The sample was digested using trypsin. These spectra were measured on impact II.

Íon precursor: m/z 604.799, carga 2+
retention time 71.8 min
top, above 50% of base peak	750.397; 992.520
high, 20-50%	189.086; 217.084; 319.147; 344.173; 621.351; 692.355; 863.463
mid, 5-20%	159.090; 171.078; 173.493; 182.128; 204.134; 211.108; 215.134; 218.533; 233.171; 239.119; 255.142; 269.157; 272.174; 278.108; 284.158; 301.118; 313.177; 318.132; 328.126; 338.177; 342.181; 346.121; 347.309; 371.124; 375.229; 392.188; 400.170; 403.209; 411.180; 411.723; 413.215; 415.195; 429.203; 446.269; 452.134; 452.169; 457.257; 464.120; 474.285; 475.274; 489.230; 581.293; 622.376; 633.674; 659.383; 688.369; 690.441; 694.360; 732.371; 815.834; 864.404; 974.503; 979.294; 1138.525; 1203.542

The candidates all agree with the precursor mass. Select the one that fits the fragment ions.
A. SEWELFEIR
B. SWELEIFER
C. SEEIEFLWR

Result: C, SEEIEFLWR. Match counts for b and y ions: 2 for A, 0 for B and 7 for C.

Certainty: 0.99
Fragment assignments:
m/z 750.40: y5
m/z 992.52: y7
m/z 863.46: y6
m/z 217.08: b2
m/z 621.35: y4
m/z 189.09: a2
m/z 344.17: y2-NH3
m/z 346.12: b3
m/z 457.26: y3-NH3
m/z 974.50: y7-H2O
m/z 318.13: a3
m/z 474.29: y3
m/z 732.37: y5-H2O
m/z 159.09: immonium W